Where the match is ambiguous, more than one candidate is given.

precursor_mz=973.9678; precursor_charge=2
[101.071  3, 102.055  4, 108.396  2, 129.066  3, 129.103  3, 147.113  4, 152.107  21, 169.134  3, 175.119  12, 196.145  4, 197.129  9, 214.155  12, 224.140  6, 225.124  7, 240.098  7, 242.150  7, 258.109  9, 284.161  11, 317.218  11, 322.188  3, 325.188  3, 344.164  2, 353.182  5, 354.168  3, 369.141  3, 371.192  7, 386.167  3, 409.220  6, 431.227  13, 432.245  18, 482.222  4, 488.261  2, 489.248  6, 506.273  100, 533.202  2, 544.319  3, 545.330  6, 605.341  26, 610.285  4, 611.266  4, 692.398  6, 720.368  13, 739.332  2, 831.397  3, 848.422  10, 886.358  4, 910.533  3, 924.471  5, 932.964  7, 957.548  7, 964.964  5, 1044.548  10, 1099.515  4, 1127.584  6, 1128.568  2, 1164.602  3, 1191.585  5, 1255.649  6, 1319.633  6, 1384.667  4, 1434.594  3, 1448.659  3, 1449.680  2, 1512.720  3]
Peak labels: 175.119 y1, 322.188 y2, 409.220 y3, 506.273 y4, 605.341 y5, 720.368 y6, 848.422 y7, 1044.548 y8, 1191.585 y9, 1319.633 y10, 242.150 b2, 371.192 b3, 1099.515 b8, 488.261 y4-18, 489.248 y4-17, 831.397 y7-17, 1127.584 y9-64, 1255.649 y10-64, 224.140 b2-18, 225.124 b2-17, 353.182 b3-18, 354.168 b3-17, 482.222 b4-17, 610.285 b5-18, 611.266 b5-17, 739.332 b6-17, 886.358 b7-17, 101.071 a1, 214.155 a2, 964.964 prec-18(2+), 169.134 int VP-28, 197.129 int VP, 240.098 int EQ-18, 258.109 int EQ, 284.161 int VPS, 325.188 int K[Crotonyl]Q, 344.164 int M[Oxidation]K[Crotonyl], 386.167 int QEQ, 431.227 int VPSF, 533.202 int QEQM[Oxidation], 102.055 immonium E
Best candidate: QLEQEQM[Oxidation]K[Crotonyl]QDVPSFR
Reliability: probable
Also possible: nothing close
Modified residues: oxidation on M7 and crotonylation on K8
Calculated mass: 1945.9204 Da
Precursor error: +0.3 ppm
Share of listed intensity explained: 74%
Cleavages seen: 12 of 14
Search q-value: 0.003
Source protein: Large ribosomal subunit protein bL19 (rplS, P0A7K8)
Organism: Escherichia coli
Measured neutral mass: 1945.921 Da

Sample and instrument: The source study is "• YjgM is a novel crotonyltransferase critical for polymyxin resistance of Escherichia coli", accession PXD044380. Sample source (organism): Escherichia coli. Recorded for this sample: material: whole-cell protein; genotype: wild type; extract: crotonyl-lysine peptide enrichment. The digesting enzyme was trypsin. Fragmentation: HCD; instrument: Q Exactive.